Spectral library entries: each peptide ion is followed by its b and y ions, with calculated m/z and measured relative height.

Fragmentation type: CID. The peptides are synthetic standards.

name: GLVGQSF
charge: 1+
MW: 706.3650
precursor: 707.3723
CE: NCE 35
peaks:
253.1183   40 [y2]
270.1812   100 [b3]
327.2027   40 [b4]
381.1768   110 [y3]
438.1983   480 [y4]
455.2613   539 [b5]
537.2667   559 [y5]
542.2933   999 [b6]
650.3508   20 [y6]

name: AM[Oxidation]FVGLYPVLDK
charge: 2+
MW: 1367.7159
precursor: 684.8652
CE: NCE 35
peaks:
219.0798   60 [b2]
262.1397   30 [y2]
366.1482   220 [b3]
367.7078   10 [y6++]
375.2238   40 [y3]
424.2498   20 [y7++]
452.7606   40 [y8++]
465.2166   190 [b4]
474.2922   20 [y4]
522.2381   50 [b5]
571.3450   480 [y5]
575.8290   40 [y10++]
635.3221   999 [b6]
649.3467   60 [y11++]
734.4083   400 [y6]
798.3855   240 [b7]
847.4924   110 [y7]
895.4382   10 [b8]
904.5139   879 [y8]
994.5067   50 [b9]
1003.5823   230 [y9]
1107.5907   50 [b10]
1150.6506   400 [y10]
1222.6177   20 [b11]

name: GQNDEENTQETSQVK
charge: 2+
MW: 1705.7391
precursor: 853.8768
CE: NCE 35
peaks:
246.1812   43 [y2]
300.1302   29 [b3]
374.2398   145 [y3]
415.1572   101 [b4]
461.2718   463 [y4]
544.1998   145 [b5]
562.3195   796 [y5]
673.2424   261 [b6]
691.3621   898 [y6]
761.3368   449 [y13++]
787.2853   130 [b7]
819.4207   637 [y7]
825.3661   29 [y14++]
888.3330   116 [b8]
920.4683   565 [y8]
1016.3915   246 [b9]
1034.5112   999 [y9]
1145.4342   304 [b10]
1163.5538   796 [y10]
1246.4818   188 [b11]
1292.5964   405 [y11]
1333.5139   87 [b12]
1407.6234   203 [y12]
1461.5724   145 [b13]
1521.6664   159 [y13]
1560.6409   261 [b14]

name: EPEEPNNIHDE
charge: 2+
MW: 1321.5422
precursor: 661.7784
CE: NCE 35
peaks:
263.0874   10 [y2]
400.1463   200 [y3]
419.6881   70 [y7++]
484.2094   30 [y8++]
485.1878   20 [b4]
513.2303   90 [y4]
530.7383   40 [b9++]
548.7307   40 [y9++]
582.2406   20 [b5]
588.2518   40 [b10++]
597.2571   20 [y10++]
627.2733   90 [y5]
741.3162   30 [y6]
838.3690   999 [y7]
923.4105   20 [b8]
967.4116   50 [y8]
1096.4541   10 [y9]

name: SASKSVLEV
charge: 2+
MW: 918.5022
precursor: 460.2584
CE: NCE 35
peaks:
159.0764   244 [b2]
187.6053   12 [b4++]
246.1084   23 [b3]
247.1288   186 [y2]
337.7078   35 [y6++]
360.2129   139 [y3]
374.2034   70 [b4]
381.2238   23 [y7++]
401.7189   871 [b8++]
546.3134   93 [y5]
560.3038   174 [b6]
673.3879   558 [b7]
674.4083   232 [y6]
761.4404   500 [y7]
802.4305   999 [b8]

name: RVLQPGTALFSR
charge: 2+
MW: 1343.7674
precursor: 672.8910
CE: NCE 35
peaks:
497.3195   571 [b4]
651.3937   856 [b6]
823.4785   428 [b8]
848.4625   999 [y8]
936.5625   571 [b9]
976.5211   143 [y9]
1083.6310   285 [b10]
1089.6051   428 [y10]
1170.6630   285 [b11]
1188.6736   428 [y11]

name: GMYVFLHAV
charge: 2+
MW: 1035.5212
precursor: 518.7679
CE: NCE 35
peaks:
189.1234   190 [y2]
326.1823   290 [y3]
352.1326   340 [b3]
424.7098   669 [b7++]
439.2664   340 [y4]
451.2010   669 [b4]
460.2284   310 [b8++]
490.2571   529 [y8++]
586.3348   999 [y5]
598.2694   230 [b5]
685.4032   509 [y6]
711.3535   270 [b6]
848.4665   749 [y7]
919.4495   200 [b8]

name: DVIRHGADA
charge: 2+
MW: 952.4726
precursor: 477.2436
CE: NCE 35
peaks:
205.0819   70 [y2]
215.1026   70 [b2]
311.1770   20 [b5++]
333.1405   20 [y4]
339.6877   100 [b6++]
370.1959   220 [y7++]
375.2063   290 [b7++]
419.7301   220 [y8++]
432.7198   999 [b8++]
470.1994   90 [y5]
484.2878   70 [b4]
621.3467   110 [b5]
626.3005   160 [y6]
678.3682   40 [b6]
739.3846   180 [y7]
749.4053   60 [b7]

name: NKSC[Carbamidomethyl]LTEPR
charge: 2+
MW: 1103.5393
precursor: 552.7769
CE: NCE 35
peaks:
175.1190   40 [y1]
243.1452   160 [b2]
272.1717   689 [y2]
330.1772   60 [b3]
401.2143   60 [y3]
417.1947   70 [b7++]
465.7211   10 [b8++]
490.2079   30 [b4]
495.7555   170 [y8++]
502.2620   140 [y4]
603.2919   60 [b5]
615.3461   80 [y5]
704.3396   40 [b6]
775.3767   360 [y6]
833.3822   470 [b7]
862.4088   999 [y7]
930.4349   10 [b8]

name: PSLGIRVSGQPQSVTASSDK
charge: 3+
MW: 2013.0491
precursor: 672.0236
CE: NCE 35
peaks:
262.1397   20 [y2]
298.1761   30 [b3]
304.6479   20 [y6++]
312.6950   50 [b6++]
349.1718   20 [y3]
354.1821   10 [y7++]
355.1976   30 [b4]
405.7452   40 [b8++]
434.2560   20 [b9++]
436.2038   70 [y4]
461.7274   20 [y9++]
468.2816   20 [b5]
498.2853   310 [b10++]
507.2409   90 [y5]
510.2538   989 [y10++]
546.8116   80 [b11++]
574.2831   60 [y11++]
602.7938   40 [y12++]
608.2886   310 [y6]
610.8409   330 [b12++]
624.3828   70 [b6]
646.3099   50 [y13++]
654.3569   330 [b13++]
695.8441   50 [y14++]
703.8912   40 [b14++]
707.3570   180 [y7]
723.4512   60 [b7]
754.4150   50 [b15++]
773.8947   150 [y15++]
789.9335   50 [b16++]
794.3890   500 [y8]
810.4832   50 [b8]
830.4366   110 [y16++]
833.4496   20 [b17++]
858.9474   629 [y17++]
867.5047   70 [b9]
876.9656   40 [b18++]
915.4894   769 [y18++]
922.4476   70 [y9]
934.4791   80 [b19++]
959.0054   480 [y19++]
995.5632   999 [b10]
1019.5004   500 [y10]
1147.5590   20 [y11]
1204.5804   20 [y12]

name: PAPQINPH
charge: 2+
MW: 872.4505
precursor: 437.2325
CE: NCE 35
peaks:
156.0768   30 [y1]
169.0972   70 [b2]
253.1295   20 [y2]
353.1876   999 [y6++]
367.1725   20 [y3]
388.7061   30 [y7++]
394.2085   20 [b4]
480.2565   30 [y4]
507.2926   20 [b5]
621.3355   20 [b6]
705.3679   250 [y6]
718.3882   20 [b7]

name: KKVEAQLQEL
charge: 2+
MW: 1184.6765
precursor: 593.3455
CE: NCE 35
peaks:
257.1972   20 [b2]
261.1445   30 [y2]
342.7056   10 [b6++]
356.2656   40 [b3]
389.2031   60 [y3]
399.2476   20 [b7++]
463.2769   90 [b8++]
485.3082   80 [b4]
502.2871   90 [y4]
527.7982   999 [b9++]
529.2980   90 [y9++]
556.3453   150 [b5]
630.3457   50 [y5]
684.4039   130 [b6]
701.3828   50 [y6]
797.4880   150 [b7]
830.4254   40 [y7]
925.5466   200 [b8]
929.4938   30 [y8]
1054.5891   20 [b9]
1057.5887   30 [y9]

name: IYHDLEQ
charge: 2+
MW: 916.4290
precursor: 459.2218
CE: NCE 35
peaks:
147.0764   270 [y1]
276.1190   40 [y2]
277.1547   20 [b2]
386.1872   60 [b6++]
389.2031   20 [y3]
402.6798   40 [y6++]
414.2136   70 [b3]
504.2300   20 [y4]
529.2405   50 [b4]
641.2889   40 [y5]
642.3246   180 [b5]
771.3672   999 [b6]
804.3522   20 [y6]

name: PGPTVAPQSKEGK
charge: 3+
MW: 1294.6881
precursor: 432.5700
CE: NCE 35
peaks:
155.0815   80 [b2]
204.1343   170 [y2]
274.6556   10 [y5++]
333.1768   10 [y3]
353.1819   30 [b4]
387.2112   529 [y7++]
422.7298   180 [y8++]
452.2504   150 [b5]
461.2718   30 [y4]
472.2640   100 [y9++]
523.2875   340 [b6]
546.7878   330 [b11++]
548.3038   140 [y5]
571.3142   999 [y11++]
575.2986   20 [b12++]
599.8250   490 [y12++]
676.3624   50 [y6]
748.3988   20 [b8]
773.4152   160 [y7]
844.4523   30 [y8]